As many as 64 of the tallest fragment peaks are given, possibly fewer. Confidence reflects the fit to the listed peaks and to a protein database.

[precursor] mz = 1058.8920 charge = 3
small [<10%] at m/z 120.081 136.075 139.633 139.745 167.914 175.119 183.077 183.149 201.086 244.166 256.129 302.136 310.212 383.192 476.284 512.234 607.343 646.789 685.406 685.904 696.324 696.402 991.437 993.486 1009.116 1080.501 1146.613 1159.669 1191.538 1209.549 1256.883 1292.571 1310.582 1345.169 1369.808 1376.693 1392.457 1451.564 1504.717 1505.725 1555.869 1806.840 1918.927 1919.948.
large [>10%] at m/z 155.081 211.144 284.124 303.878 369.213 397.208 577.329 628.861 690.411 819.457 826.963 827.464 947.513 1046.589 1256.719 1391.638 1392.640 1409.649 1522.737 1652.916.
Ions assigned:
ion	m/z
internal PG	155.08
y1	175.12
b2-18	183.08
internal IP-28	183.15
b2	201.09
internal IP	211.14
b3-18	284.12
b3	302.14
internal VIP	310.21
b4-18	383.19
internal IPGE	397.21
y4	476.28
b5-18	512.23
y5	577.33
internal PGELPL	607.34
y11^2	628.86
b12-18^2	646.79
y12^2	685.41
y12^2 isotope	685.90
y6	690.41
b13-18^2	696.32
y7	819.46
y15^2	826.96
y15^2 isotope	827.46
y8	947.51
y9	1046.59
b10	1080.50
y10	1159.67
b11-18	1191.54
b11	1209.55
y11	1256.72
b12-18	1292.57
b12	1310.58
y12	1369.81
b13-18	1391.64
b13-17	1392.64
b13	1409.65
b14-18	1504.72
b14-17	1505.73
b14	1522.74
y14	1555.87
y15	1652.92
b18	1918.93
Putative peptide: EATVEDLGQHETVIPGELPLVQELTSTLR
Confidence: 0.99
Elemental formula: C138H228N36O49; Backbone bonds with an ion: 18 of 28; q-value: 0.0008; From protein: Dedicator of cytokinesis protein 5 (DOCK5, Q9H7D0); Residues: 68-96; Neutral mass: 3173.654 Da; Order taken from the database: E1-A2, V4-H10, G16-E17, S26-L28

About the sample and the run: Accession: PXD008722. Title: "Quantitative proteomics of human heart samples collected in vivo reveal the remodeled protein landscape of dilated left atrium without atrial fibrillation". The sample analysed here came from Homo sapiens. Sample details: material: right atrium biopsy; clinical group: mitral valve regurgitation; fraction: 1. Digested with trypsin. The mass spectrometer used was Q Exactive, with HCD as the fragmentation method.